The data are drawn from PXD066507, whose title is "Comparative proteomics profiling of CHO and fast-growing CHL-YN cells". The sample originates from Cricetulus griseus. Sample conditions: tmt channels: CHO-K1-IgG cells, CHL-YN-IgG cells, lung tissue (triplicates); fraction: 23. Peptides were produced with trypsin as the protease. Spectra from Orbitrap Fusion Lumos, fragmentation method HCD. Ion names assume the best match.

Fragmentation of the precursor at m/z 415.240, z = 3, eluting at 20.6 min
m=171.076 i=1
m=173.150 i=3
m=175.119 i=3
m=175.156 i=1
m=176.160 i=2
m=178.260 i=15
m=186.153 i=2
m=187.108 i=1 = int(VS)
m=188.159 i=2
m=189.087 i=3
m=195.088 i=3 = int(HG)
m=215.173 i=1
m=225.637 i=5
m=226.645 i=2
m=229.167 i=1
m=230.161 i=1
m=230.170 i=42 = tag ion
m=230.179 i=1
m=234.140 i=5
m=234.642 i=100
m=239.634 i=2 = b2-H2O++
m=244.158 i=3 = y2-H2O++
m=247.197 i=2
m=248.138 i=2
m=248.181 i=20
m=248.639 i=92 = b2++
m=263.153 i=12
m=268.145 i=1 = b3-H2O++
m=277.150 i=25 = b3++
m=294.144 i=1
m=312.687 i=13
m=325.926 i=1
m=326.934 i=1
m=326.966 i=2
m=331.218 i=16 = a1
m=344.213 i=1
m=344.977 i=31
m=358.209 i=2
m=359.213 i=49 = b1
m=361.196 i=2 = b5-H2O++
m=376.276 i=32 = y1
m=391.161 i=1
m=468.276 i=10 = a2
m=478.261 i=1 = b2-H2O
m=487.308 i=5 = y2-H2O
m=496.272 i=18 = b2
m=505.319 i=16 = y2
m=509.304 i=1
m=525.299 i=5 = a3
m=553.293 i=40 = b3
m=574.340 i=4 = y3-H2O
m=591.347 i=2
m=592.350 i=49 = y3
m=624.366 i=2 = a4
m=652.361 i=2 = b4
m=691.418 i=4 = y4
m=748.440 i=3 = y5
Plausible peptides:
  [TMT6plex]-EHGVSEK[TMT6plex] [99%]
PTMs: a TMT 6/10/11-plex tag on the N-terminus and a TMT 6/10/11-plex tag on K7
Formula: C48[13C]8H92N12[15N]2O17
Share of listed intensity explained: 64%
Bond coverage: 6 of 6
Source protein: Focadhesin (Focad, A0A8C2MMF3)
Neutral mass: 1242.698 Da
Order not shown by the fragments: none